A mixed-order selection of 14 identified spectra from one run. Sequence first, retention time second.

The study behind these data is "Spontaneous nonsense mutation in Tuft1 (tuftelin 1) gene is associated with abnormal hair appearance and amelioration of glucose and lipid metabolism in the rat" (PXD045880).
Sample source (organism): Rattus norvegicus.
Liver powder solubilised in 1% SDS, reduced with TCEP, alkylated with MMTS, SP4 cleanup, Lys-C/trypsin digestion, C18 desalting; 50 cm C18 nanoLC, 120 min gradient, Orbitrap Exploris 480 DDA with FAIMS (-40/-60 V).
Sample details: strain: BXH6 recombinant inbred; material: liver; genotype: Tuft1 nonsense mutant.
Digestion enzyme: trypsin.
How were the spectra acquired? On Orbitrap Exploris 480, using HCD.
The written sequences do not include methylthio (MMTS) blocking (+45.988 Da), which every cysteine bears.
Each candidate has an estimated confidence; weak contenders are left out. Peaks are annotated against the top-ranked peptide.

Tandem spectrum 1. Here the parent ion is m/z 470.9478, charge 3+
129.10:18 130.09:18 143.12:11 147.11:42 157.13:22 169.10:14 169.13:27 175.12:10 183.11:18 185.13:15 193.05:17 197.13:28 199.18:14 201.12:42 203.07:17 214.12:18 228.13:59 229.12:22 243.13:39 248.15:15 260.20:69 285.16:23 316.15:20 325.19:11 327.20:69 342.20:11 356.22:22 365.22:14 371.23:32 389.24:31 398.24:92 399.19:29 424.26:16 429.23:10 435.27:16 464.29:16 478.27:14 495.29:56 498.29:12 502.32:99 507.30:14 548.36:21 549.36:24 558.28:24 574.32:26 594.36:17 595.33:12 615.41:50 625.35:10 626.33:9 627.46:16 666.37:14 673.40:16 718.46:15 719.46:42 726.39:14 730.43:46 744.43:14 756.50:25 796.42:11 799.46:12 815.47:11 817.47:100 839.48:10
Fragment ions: y1 +K (147.11), y2 +I (260.20), y3 +E (389.24), y4 +I (502.32), y5 +I (615.41), y6 +D (730.43), y7 +S (817.47), y9^2 +PV (507.30), b2 +LN (228.13), b3 +V (327.20), b4 +A (398.24), b5 +P (495.29), b6 +V (594.36), b8 +SD (796.42), y1-18 (129.10), y1-17 (130.09), y3-18 (371.23), y7-18 (799.46), y9-18^2 (498.29), b5-17 (478.27), int AP (169.10), int PV-28 (169.13), int PV (197.13), int DI-28 (201.12), int SD (203.07), int NV (214.12), int DI (229.12), int IE (243.13), int NVA (285.16), int SDI (316.15), int DII (342.20), int IIE (356.22), int PVSD (399.19), int SDII (429.23)
Potential peptides:
- LNVAPVSDIIEIK (99%)
RT: 94.4 min

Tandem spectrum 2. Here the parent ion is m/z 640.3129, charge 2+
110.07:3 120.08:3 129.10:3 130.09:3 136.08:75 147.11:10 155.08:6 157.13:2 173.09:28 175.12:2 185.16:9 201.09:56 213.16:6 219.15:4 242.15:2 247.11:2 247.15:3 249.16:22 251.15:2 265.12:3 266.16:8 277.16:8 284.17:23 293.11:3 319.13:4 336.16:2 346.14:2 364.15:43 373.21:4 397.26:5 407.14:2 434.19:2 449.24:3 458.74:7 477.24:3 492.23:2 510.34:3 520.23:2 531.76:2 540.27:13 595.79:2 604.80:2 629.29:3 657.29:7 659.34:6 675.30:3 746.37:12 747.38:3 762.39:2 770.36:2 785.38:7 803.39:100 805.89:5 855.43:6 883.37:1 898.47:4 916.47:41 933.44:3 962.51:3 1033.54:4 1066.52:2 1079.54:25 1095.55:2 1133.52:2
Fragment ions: y1 +K (147.11), y2 +H (284.17), y3 +L (397.26), y4 +L (510.34), y5 +C (659.34), y6 +S (746.37), y7 +G (803.39), y8 +L (916.47), y8^2 (458.74), y9 +Y (1079.54), y9^2 (540.27), y10^2 +E (604.80), b2 +AE (201.09), b3 +Y (364.15), b4 +L (477.24), b8 (883.37), b10 +LH (1133.52), y1-18 (129.10), y1-17 (130.09), y2-18 (266.16), y7-18 (785.38), y8-18 (898.47), y9-17^2 (531.76), y10-18^2 (595.79), b3-18 (346.14), a2 (173.09), a3 (336.16), a4 (449.24), int YL-28 (249.16), int LH (251.15), int EY-28 (265.12), int YL (277.16), int EY (293.11), int LGSC (407.14), H immonium (110.07), Y immonium (136.08)
Potential peptides:
- AEYLGSCLLHK (99%)
RT: 67.2 min

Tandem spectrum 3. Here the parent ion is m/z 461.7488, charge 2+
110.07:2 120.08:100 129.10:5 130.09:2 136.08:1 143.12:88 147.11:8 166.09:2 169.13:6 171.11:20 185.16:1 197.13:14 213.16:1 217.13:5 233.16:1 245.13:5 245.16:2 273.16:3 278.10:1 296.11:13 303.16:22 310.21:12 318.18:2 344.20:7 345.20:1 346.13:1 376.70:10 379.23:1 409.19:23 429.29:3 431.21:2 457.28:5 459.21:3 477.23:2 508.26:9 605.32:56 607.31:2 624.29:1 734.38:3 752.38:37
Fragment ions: y1 +K (147.11), y2 +C (296.11), y3 +L (409.19), y4 +V (508.26), y5 +P (605.32), y5^2 (303.16), y6 +F (752.38), y6^2 (376.70), b2 +GI (171.11), b3 +F (318.18), y1-18 (129.10), y1-17 (130.09), y2-18 (278.10), a2 (143.12), int PV-28 (169.13), int VL-28 (185.16), int PV (197.13), int VL (213.16), int FP-28 (217.13), int FP (245.13), int PVL (310.21), int FPV (344.20), int IFPV (457.28), int PVLC (459.21), F immonium (120.08)
Potential peptides:
- GIFPVLCK (99%)
RT: 95.8 min

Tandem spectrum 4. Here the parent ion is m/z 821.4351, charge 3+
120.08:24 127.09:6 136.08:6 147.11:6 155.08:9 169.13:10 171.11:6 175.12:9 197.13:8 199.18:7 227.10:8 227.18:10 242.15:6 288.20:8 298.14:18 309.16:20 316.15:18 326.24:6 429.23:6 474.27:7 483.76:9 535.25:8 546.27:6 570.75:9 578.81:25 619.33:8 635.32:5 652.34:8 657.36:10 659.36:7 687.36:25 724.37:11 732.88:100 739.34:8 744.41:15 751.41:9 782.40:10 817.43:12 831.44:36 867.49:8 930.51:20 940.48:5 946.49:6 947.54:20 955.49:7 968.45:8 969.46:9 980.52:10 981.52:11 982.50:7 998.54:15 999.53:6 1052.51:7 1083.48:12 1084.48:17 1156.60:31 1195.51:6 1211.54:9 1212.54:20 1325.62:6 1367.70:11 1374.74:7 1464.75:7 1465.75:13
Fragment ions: y1 +R (175.12), y2 +I (288.20), y6 (744.41), y7 +S (831.44), y8 +V (930.51), y10 +PE (1156.60), y10^2 (578.81), y12 +PN (1367.70), y13 +P (1464.75), y13^2 (732.88), b2 +AV (171.11), b3 +A (242.15), b7 (657.36), b9 +PL (867.49), b10 +M (998.54), y13-17^2 (724.37), b10-18 (980.52), int PE (227.10), int PPN (309.16), int PPNPE (535.25), b10-18 isotope (981.52)
Potential peptides:
- AVASLNTPLMPPNPEVSPMEVIR (99%)
Likely also present: DSLLQDGEFTMDLR, charge 2, m/z 820.38; its peaks: b3 (316.15), b4 (429.23), y5 (635.32), y8 (968.45), y9 (1083.48), y10 (1211.54)
RT: 109.3 min

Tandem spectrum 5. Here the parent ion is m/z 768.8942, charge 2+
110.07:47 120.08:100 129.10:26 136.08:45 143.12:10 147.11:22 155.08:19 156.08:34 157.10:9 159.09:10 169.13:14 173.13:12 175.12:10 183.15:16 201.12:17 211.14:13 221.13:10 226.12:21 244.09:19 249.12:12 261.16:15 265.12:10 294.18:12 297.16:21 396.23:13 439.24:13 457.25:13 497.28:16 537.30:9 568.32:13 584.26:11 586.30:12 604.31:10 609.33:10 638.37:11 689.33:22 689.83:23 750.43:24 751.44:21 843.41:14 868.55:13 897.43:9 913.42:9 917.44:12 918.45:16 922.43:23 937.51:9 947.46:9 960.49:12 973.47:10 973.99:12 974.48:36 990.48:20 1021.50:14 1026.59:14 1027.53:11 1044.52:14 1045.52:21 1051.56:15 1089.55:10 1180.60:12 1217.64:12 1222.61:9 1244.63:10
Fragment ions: y1 +K (147.11), y2 +N (261.16), y4 +YL (537.30), y6 +LT (751.44), y7 +W (937.51), y8 +N (1051.56), y9 +E (1180.60), b2 +EN (244.09), y1-18 (129.10), Y immonium (136.08), W immonium (159.09)
Potential peptides:
- ENLENWLTYLNK (99%)
RT: 106.5 min

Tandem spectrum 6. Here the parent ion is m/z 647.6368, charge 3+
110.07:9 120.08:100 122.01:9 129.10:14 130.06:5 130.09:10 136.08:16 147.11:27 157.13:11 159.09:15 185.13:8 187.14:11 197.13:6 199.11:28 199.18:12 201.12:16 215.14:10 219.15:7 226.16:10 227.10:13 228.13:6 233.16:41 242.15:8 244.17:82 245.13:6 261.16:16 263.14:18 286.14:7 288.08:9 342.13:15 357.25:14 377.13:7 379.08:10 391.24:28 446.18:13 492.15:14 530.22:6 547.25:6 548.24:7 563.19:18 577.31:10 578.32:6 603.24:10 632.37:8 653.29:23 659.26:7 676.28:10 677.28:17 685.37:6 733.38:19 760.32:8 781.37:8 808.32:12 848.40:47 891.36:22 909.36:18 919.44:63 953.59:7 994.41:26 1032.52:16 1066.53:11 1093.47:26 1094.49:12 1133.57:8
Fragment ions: y1 +K (147.11), y2 +P (244.17), y3 +L (357.25), y6 +CNL (733.38), y7 +D (848.40), y8 +A (919.44), y9 +L (1032.52), y10 +T (1133.57), b2 +FL (261.16), b5 +DGD (548.24), b6 +E (677.28), b7 +M (808.32), b8 +T (909.36), y1-18 (129.10), y1-17 (130.09), y2-18 (226.16), b5-18 (530.22), b8-18 (891.36), a2 (233.16), int LA-28 (157.13), int LA (185.13), int TL-28 (187.14), int TL-18 (197.13), int TL (215.14), int NL (228.13), int LDG (286.14), int DGD (288.08), int DCN (379.08), int DCNL (492.15), F immonium (120.08)
Potential peptides:
- FLDGDEMTLADCNLLPK (99%)
RT: 125.3 min

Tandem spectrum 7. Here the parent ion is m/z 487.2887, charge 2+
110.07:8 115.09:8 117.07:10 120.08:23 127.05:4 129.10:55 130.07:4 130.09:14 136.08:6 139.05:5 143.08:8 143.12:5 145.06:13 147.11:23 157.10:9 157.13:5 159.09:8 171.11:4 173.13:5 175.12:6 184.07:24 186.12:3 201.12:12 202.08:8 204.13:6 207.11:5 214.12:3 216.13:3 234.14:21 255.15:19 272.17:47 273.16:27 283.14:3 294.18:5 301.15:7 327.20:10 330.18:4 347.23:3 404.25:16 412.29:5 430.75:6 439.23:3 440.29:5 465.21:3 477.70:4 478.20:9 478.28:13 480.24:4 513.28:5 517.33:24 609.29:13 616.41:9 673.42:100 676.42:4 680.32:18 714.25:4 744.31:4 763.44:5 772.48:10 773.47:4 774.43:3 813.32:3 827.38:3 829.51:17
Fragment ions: y1 +K (147.11), y2 +S (234.14), y3 +I (347.23), y4 +G (404.25), y5 +L (517.33), y6 +V (616.41), y7 +G (673.42), y9 +GV (829.51), b2 +GS (145.06), b3 +G (202.08), b4 +V (301.15), y1-18 (129.10), y1-17 (130.09), y2-18 (216.13), b2-18 (127.05), b3-18 (184.07), b4-18 (283.14), b6-18 (439.23), a2 (117.07), a4 (273.16), parent-18^2 (478.28), int LG-28 (143.12), int GV (157.10), int LG (171.11), int IS-28 (173.13), int IS (201.12), int GVG (214.12), int GVLG (327.20)
Potential peptides:
- GSGVGVLGISK (99%)
RT: 51.7 min

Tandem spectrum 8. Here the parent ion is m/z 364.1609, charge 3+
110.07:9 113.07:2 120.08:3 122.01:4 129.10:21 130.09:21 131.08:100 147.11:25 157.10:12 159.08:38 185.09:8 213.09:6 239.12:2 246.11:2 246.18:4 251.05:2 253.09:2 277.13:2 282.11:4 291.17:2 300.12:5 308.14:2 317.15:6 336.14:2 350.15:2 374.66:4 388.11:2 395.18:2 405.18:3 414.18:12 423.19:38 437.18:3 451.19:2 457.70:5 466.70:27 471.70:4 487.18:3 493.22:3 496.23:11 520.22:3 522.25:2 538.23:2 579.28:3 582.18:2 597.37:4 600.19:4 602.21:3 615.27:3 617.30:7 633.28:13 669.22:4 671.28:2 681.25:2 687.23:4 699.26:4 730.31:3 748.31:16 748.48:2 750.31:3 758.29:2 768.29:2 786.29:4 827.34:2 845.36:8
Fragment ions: y1 +K (147.11), y2 +V (246.18), y3 +C (395.18), y4 +T (496.23), y5 +H (633.28), y5^2 (317.15), y6 +D (748.31), y6^2 (374.66), y7 +P (845.36), y7^2 (423.19), y8^2 +S (466.70), b2 +SA (159.08), b3 +S (246.11), y1-18 (129.10), y1-17 (130.09), y5-18 (615.27), y5-18^2 (308.14), y6-18 (730.31), y7-18^2 (414.18), y8-18^2 (457.70), y9-18^2 (493.22), a2 (131.08), int SP-28 (157.10), int SP (185.09), int PD (213.09), int HT (239.12), int DH (253.09), int SPD-18 (282.11), int SPD (300.12), int PDH (350.15), int HTC (388.11), int PDHT (451.19), int HTCV (487.18), int PDHTCV (699.26), H immonium (110.07)
Potential peptides:
- SASPDHTCVK (99%)
RT: 21.0 min

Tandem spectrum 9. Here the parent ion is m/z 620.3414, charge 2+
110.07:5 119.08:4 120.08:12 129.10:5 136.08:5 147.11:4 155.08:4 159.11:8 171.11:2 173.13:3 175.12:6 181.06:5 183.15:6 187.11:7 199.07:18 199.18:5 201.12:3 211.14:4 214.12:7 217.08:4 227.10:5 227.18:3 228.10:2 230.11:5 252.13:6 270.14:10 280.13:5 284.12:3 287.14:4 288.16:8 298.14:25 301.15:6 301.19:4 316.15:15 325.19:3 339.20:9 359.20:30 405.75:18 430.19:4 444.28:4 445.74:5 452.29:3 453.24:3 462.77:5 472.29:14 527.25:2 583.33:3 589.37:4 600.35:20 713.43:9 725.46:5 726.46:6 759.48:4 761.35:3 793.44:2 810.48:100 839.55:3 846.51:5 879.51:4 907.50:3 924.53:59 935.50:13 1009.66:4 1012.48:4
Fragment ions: y1 +R (175.12), y3 +PS (359.20), y4 +I (472.29), y5 +Q (600.35), y6 +I (713.43), y7 +P (810.48), y7^2 (405.75), y8 +N (924.53), y8^2 (462.77), b2 +(+42.01)-SS (217.08), b3 +V (316.15), b4 +N (430.19), b5 +P (527.25), y8-17 (907.50), b2-18 (199.07), b3-18 (298.14), a3 (288.16), int SV-28 (159.11), int PI-28 (183.15), int SV (187.11), int PI (211.14), int VN (214.12), int SVN (301.15), int NPI (325.19), int PIQ (339.20), int PIQI (452.29)
Potential peptides:
- (+42.01)-SSVNPIQIPSR (99%)
RT: 79.6 min

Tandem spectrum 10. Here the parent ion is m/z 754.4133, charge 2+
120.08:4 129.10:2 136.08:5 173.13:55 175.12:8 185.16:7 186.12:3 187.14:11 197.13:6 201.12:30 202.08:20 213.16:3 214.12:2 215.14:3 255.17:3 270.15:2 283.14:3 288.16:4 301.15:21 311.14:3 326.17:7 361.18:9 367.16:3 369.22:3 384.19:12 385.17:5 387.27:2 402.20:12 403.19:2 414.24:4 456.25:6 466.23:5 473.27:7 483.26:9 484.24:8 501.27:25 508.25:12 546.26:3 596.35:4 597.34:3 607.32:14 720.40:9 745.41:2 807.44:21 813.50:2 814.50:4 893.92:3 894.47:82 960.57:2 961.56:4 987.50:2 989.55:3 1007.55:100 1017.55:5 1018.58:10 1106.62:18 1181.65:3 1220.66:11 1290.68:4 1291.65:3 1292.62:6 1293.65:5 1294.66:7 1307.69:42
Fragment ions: y1 +R (175.12), y3 +GE (361.18), y4 +F (508.25), y5 +V (607.32), y6 +I (720.40), y7 +S (807.44), y8 +S (894.47), y9 +I (1007.55), y10 +V (1106.62), y11 +N (1220.66), y12 +S (1307.69), b2 +TV (201.12), b3 +S (288.16), b4 +N (402.20), b5 +V (501.27), y9-18 (989.55), y12-17 (1290.68), b3-18 (270.15), b4-18 (384.19), b4-17 (385.17), b5-18 (483.26), b5-17 (484.24), a2 (173.13), a5 (473.27), parent-18^2 (745.41), int VI-28 (185.16), int NV-28 (186.12), int SN (202.08), int VI (213.16), int NV (214.12), int VSN (301.15), int SNVI (414.24), F immonium (120.08)
Potential peptides:
- TVSNVISSIVFGER (99%)
RT: 104.1 min

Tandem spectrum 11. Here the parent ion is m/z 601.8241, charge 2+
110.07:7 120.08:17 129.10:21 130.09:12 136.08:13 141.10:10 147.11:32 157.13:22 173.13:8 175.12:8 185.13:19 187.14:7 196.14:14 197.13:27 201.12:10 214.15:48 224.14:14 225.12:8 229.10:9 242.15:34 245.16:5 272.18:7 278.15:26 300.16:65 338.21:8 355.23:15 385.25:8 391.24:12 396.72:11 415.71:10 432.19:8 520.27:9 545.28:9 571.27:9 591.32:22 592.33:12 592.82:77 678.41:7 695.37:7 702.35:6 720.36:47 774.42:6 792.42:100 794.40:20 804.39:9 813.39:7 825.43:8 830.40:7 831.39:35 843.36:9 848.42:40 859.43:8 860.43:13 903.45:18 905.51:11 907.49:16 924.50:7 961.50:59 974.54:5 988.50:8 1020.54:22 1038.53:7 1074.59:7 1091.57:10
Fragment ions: y1 +K (147.11), y2 +M (278.15), y3 +I (391.24), y5 +AE (591.32), y6 +E (720.36), y7 +Q (848.42), y8 +L (961.50), y9 +L (1074.59), b2 +QL (242.15), b3 +L (355.23), y1-18 (129.10), y1-17 (130.09), y6-18 (702.35), y7-18 (830.40), y7-17 (831.39), y7-18^2 (415.71), b2-18 (224.14), b2-17 (225.12), b3-17 (338.21), b7-18 (794.40), b8-18 (907.49), b9-18 (1038.53), a2 (214.15), parent-18^2 (592.82)
Potential peptides:
- QLLQEAEIMK (99%)
RT: 64.5 min

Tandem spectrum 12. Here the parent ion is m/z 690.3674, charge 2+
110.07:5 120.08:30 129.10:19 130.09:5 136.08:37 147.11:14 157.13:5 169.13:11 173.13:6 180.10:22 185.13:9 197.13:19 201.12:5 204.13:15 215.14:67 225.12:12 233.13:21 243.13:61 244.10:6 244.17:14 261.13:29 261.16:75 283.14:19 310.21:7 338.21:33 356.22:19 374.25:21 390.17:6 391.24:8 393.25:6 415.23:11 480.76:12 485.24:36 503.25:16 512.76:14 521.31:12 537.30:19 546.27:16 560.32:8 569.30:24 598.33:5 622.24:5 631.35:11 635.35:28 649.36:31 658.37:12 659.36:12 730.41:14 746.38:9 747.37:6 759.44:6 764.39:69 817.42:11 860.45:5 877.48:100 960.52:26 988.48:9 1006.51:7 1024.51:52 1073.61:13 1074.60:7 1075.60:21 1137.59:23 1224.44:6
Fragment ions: y1 +K (147.11), y2 +G (204.13), y3 +G (261.16), y4 +I (374.25), y5 +F (521.31), y6 +N (635.35), y7 +E (764.39), y8 +L (877.48), y9 +M(+15.99) (1024.51), y9^2 (512.76), y10 +L (1137.59), y10^2 (569.30), b2 +EL (243.13), b3 +L (356.22), b4 +M(+15.99) (503.25), b8 (1006.51), y1-18 (129.10), y1-17 (130.09), y7-18 (746.38), y7-17 (747.37), y8-17 (860.45), y9-64 (960.52), y9-64^2 (480.76), y10-64^2 (537.30), b2-18 (225.12), b3-18 (338.21), b4-18 (485.24), b5-18 (598.33), b8-18 (988.48), a2 (215.14), parent-64^2 (658.37), int LM(+15.99)-28 (233.13), int LM(+15.99) (261.13), int M(+15.99)LE (390.17), F immonium (120.08)
Potential peptides:
- ELLM(+15.99)LENFIGGK (99%)
RT: 103.7 min

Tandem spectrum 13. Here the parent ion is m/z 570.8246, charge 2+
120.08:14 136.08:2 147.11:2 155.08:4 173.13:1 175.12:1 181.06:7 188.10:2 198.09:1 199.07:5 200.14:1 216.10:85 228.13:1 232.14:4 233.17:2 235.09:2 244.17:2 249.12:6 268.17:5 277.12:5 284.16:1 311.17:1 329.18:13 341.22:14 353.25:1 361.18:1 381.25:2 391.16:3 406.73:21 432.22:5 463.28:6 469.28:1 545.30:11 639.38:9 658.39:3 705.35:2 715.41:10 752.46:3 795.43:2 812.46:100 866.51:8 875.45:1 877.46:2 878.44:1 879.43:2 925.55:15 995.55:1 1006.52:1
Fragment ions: y1 +R (175.12), y2 +G (232.14), y3 +E (361.18), y4 +A (432.22), y5 +I (545.30), y6 +I (658.39), y7 +G (715.41), y8 +P (812.46), y8^2 (406.73), y9 +L (925.55), y9^2 (463.28), b2 +SQ (216.10), b3 +L (329.18), y8-17 (795.43), b2-18 (198.09), b2-17 (199.07), b3-18 (311.17), a2 (188.10), int PG (155.08), int LPG (268.17), int LPGI (381.25)
Potential peptides:
- SQLPGIIAEGR (99%)
RT: 60.0 min

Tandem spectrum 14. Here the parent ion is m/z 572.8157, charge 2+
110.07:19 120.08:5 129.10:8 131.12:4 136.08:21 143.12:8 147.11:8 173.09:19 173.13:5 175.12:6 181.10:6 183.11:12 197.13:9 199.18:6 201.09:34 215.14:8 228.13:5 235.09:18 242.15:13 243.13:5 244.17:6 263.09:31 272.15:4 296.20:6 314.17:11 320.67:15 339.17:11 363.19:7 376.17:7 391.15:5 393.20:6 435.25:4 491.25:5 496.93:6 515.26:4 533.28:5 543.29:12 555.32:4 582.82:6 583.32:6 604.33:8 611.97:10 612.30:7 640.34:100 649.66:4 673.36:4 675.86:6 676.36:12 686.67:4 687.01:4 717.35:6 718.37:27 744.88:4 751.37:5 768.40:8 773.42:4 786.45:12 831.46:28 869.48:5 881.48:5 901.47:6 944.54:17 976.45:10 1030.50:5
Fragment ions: y1 +K (147.11), y3 +SE (363.19), y4 +Q (491.25), y5 +L (604.33), y6 +N (718.37), y7 +L (831.46), y8 +I (944.54), b2 +AE (201.09), b3 +I (314.17), y1-18 (129.10), a2 (173.09)
Potential peptides:
- AEILNLQSEK (99%)
Likely also present: ICLQPPPSSR, charge 2, m/z 572.29; its peaks: y1 (175.12), b2 (263.09), b3 (376.17), y5 (543.29), y6 (640.34), y7 (768.40)
RT: 51.0 min